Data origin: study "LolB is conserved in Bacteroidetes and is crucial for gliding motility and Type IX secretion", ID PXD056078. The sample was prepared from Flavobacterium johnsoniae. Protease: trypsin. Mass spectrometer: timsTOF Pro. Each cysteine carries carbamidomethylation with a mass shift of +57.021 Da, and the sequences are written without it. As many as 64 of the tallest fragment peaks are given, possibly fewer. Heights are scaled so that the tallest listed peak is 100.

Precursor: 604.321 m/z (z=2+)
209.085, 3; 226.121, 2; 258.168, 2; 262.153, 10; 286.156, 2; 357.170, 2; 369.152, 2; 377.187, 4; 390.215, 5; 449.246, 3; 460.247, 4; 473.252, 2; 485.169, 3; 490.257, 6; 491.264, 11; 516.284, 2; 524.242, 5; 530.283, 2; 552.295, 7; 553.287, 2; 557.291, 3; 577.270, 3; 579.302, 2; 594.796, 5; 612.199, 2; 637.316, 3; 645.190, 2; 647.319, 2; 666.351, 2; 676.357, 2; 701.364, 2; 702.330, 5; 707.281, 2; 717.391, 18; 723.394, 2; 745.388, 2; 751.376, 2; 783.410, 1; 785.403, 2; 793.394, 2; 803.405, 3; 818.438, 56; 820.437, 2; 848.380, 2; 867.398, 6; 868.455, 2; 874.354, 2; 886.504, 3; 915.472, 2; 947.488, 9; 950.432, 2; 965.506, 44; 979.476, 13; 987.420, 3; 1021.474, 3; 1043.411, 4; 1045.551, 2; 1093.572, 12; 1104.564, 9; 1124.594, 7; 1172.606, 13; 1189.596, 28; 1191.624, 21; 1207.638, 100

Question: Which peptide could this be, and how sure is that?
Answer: NKFTLNLDSR (99%)

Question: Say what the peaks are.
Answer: 818.438 (y7), 965.506 (y8), 717.391 (y6), 491.264 (b4), 262.153 (y2), 947.488 (y8-H2O), 490.257 (y4), 390.215 (b3), 226.121 (b2-NH3), 701.364 (b6-NH3), 473.252 (b4-H2O)

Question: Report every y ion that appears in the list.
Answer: y2, y4, y6, y7 and y8.

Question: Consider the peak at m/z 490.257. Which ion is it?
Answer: Assignment for m/z 490.257: y4, i.e. the last 4 residues (LDSR), charge 1+.

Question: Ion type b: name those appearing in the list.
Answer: b3 and b4.